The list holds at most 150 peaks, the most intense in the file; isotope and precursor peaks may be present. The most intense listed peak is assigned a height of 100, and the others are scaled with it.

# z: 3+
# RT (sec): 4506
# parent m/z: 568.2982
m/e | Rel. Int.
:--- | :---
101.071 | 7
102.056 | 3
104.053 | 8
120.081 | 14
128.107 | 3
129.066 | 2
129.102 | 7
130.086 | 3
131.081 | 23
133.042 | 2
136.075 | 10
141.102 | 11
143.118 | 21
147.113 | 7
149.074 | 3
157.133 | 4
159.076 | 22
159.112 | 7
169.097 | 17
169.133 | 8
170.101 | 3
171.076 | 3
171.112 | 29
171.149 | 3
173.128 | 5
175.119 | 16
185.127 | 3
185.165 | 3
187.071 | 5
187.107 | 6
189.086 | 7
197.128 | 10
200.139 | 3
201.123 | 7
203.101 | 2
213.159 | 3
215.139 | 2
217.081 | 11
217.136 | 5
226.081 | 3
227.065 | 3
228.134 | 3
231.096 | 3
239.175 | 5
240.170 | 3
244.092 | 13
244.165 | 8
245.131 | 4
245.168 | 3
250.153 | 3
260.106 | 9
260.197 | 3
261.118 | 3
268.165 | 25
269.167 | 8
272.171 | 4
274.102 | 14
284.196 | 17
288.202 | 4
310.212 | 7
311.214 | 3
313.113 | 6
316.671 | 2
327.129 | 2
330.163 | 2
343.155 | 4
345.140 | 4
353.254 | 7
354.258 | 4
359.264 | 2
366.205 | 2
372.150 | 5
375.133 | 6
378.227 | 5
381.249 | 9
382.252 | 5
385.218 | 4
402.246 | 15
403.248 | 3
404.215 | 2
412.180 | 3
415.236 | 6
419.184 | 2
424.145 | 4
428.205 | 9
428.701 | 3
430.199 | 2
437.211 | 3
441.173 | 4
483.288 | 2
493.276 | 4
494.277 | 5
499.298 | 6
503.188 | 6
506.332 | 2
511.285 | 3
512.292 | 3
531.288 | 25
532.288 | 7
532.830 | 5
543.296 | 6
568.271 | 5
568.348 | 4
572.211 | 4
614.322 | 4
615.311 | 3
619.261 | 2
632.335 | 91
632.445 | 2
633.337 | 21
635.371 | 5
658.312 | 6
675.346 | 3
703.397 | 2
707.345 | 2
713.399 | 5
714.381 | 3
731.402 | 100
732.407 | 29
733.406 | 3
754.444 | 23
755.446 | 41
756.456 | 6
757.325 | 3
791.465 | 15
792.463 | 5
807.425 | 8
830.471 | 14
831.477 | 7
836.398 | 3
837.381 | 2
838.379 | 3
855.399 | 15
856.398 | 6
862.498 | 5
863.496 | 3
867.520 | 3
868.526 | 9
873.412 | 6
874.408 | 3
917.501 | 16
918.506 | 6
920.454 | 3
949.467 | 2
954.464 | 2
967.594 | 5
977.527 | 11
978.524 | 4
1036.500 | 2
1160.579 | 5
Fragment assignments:
y1	175.119
y2	288.202
y3	402.246
y4	531.288
y5	632.335
y5^2	316.671
y6	731.402
y6^2	366.205
y7	830.471
y8	917.501
y10	1160.579
b2	171.112
b3	284.196
b4	415.236
b5	543.296
b8	873.412
y3-NH3	385.218
y5-H2O	614.322
y5-NH3	615.311
y6-H2O	713.399
y6-NH3	714.381
b8-H2O	855.399
b9-H2O	954.464
a2	143.118
AI-CO internal	157.133
SV-CO internal	159.112
VT-CO internal	173.128
AI internal	185.127
SV internal	187.107
NL-CO internal	200.139
VT internal	201.123
TE-CO internal	203.101
IM-CO internal	217.136
NL internal	228.134
TE internal	231.096
QD internal	244.092
IM internal	245.131
MQ internal	260.106
TEN-H2O internal	327.129
VTE internal	330.163
TEN internal	345.140
QDQ internal	372.150
MQD internal	375.133
MQDQ internal	503.188
immonium Q	101.071
immonium E	102.056
immonium M	104.053
y3 isotope	403.248
y4 isotope	532.288
y5 isotope	633.337
y6 isotope	732.407
y6 2nd isotope	733.406
y7 isotope	831.477
b8-H2O isotope	856.398
b8 isotope	874.408
y8 isotope	918.506
Likeliest peptide: VAIMQDQSVVTENLR
Confidence: very high, 99%
Molecular formula: C71H123N21O25S
Calculated monoisotopic mass: 1701.8720 Da
Precursor mass error: +0.5 ppm
Bonds covered: 12 of 14
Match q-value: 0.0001
Source protein: protein-histidine N-methyltransferase (Mp_7g19620, A0AAF6C1H8)
Probably mixed in: APVLPGIGSVPK [z=2] - y1 147.113, b2 169.097, y2 244.165, b3 268.165, b4 381.249, y8 754.444, b9 792.463

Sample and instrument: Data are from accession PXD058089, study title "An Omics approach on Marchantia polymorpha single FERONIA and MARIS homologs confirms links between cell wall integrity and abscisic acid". Biological source: Marchantia polymorpha. Digested with trypsin. Acquired on Q Exactive Plus with HCD.